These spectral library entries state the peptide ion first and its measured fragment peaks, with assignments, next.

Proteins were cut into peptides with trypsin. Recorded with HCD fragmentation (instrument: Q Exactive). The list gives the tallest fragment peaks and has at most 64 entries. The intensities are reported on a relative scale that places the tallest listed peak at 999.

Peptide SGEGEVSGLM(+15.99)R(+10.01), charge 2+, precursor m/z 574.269
101.071 | 164
102.056 | 999 [immonium E]
110.072 | 383
117.066 | 257 [a2]
120.081 | 125
129.066 | 124
129.103 | 339
130.050 | 204
130.087 | 194
133.044 | 242
136.076 | 437
137.117 | 488
145.061 | 515 [b2]
147.113 | 347
155.082 | 283
155.128 | 194
159.077 | 123
169.061 | 79
173.092 | 951
175.119 | 138
183.077 | 174
185.128 | 334 [y1]
187.072 | 662
197.130 | 70
200.103 | 155
201.087 | 827
201.124 | 82
230.060 | 150
234.145 | 221
244.093 | 185 [int GEG]
244.166 | 140
258.055 | 122
272.124 | 132
274.102 | 311 [b3]
275.082 | 367
298.107 | 111
343.144 | 138
388.165 | 181
438.269 | 168 [y4-CH4SO]
442.215 | 73
460.168 | 76 [b5]
474.224 | 214
502.270 | 266 [y4]
525.305 | 517 [y5-CH4SO]
538.747 | 138
547.248 | 80
565.261 | 260 [prec-H2O^2]
565.754 | 161 [prec-NH3^2]
589.302 | 715 [y5]
624.374 | 398 [y6-CH4SO]
661.314 | 362
688.369 | 542 [y6]
718.376 | 74
747.362 | 220
753.408 | 189
760.377 | 450
810.440 | 489 [y8-CH4SO]
811.433 | 169
873.451 | 178
874.436 | 471 [y8]
875.428 | 213
876.404 | 210
886.388 | 141
947.444 | 715
P(correct): 99%

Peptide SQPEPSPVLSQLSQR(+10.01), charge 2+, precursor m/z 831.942
102.055 | 83 [immonium E]
105.067 | 278
110.072 | 130
120.081 | 90
137.117 | 146
147.616 | 76
157.098 | 73 [int PS-CO]
169.134 | 103
181.062 | 139
185.092 | 88 [int PS]
185.128 | 280 [y1]
199.071 | 83 [b2-NH3]
199.108 | 277 [int PE-CO]
216.098 | 720 [b2]
227.103 | 871 [int PE]
297.964 | 797
400.222 | 80 [y3]
407.008 | 145
411.190 | 73
425.020 | 754
487.799 | 139
519.300 | 373 [y9^2]
596.840 | 147
611.344 | 375 [y11^2]
724.385 | 312 [y13^2]
728.389 | 238 [y6]
779.413 | 89 [y14-H2O^2]
841.468 | 276 [y7]
1037.588 | 358 [y9]
1221.684 | 999 [y11]
1447.746 | 311
P(correct): 99%

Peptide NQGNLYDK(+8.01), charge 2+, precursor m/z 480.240
101.071 | 201 [immonium Q]
102.056 | 226
108.119 | 47
110.072 | 183
115.051 | 165
120.082 | 76
120.095 | 72
129.066 | 54
129.103 | 195
132.077 | 560
133.044 | 48
136.076 | 351 [immonium Y]
137.104 | 413
137.117 | 999 [y1-H2O]
141.066 | 64
142.032 | 63
143.118 | 734
147.115 | 51
155.082 | 136
155.127 | 671 [y1]
159.113 | 45
160.043 | 121
167.104 | 50
171.113 | 74
172.071 | 190
173.093 | 52
178.053 | 424
181.061 | 142
184.072 | 62
185.128 | 390
209.056 | 139
210.026 | 130
212.149 | 233
218.150 | 57
226.082 | 257 [b2-NH3]
228.135 | 47
238.083 | 50
242.159 | 66
243.110 | 141 [b2]
245.077 | 117
245.987 | 59
249.160 | 72
250.521 | 66
252.180 | 46
266.077 | 57
270.154 | 449 [y2]
283.105 | 47 [b3-NH3]
285.158 | 214 [int GNL]
330.912 | 196
378.061 | 48
379.138 | 72
433.219 | 432 [y3]
444.830 | 51
458.271 | 50
461.840 | 207
462.717 | 155
463.213 | 161
465.177 | 47
492.222 | 55
546.304 | 73 [y4]
660.353 | 76 [y5]
661.349 | 57
717.365 | 420 [y6]
855.397 | 59
P(correct): 99%